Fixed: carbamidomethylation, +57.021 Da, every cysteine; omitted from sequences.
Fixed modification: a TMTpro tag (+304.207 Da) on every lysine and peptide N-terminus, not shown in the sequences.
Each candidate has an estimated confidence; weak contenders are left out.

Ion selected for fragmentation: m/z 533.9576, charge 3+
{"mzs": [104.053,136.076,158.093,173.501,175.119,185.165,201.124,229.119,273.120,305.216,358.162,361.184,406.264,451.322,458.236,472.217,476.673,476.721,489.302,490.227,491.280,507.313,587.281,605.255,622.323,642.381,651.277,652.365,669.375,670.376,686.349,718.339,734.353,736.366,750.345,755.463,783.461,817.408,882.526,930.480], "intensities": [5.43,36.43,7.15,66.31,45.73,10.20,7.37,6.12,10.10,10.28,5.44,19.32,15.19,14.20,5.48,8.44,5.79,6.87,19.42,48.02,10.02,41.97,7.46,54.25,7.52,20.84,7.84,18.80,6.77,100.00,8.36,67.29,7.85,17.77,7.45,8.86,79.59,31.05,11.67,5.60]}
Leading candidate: TTYLVLDEADR 99%
Mods: only the fixed ones
Formula: C64[13C]7H115N15[15N]2O24
Monoisotopic mass: 1598.8476 Da
Precursor error: +2.1 ppm
Share of listed intensity explained: 77%
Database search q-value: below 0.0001
Neutral mass: 1598.851 Da
Residues whose order the peaks leave open: A9-D10
Fragment ions:
y1	175.119
y3	361.184
y4	490.227
y5	605.255
y6	718.339
y7	817.408
b1	406.264
b2	507.313
b3	670.376
b4	783.461
b5	882.526
y1-NH3	158.093
y2-NH3	273.120
y4-H2O	472.217
b2-H2O	489.302
b3-H2O	652.365
a3	642.381
a4	755.463
int(LD-CO)	201.124
int(LD)	229.119
int(LDE)	358.162
Y immonium	136.076
cleaved tag	305.216

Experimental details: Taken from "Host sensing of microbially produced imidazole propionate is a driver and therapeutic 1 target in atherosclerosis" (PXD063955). The sample was sourced from Mus musculus. The proteins were cleaved with trypsin. Acquisition: HCD on Orbitrap Fusion.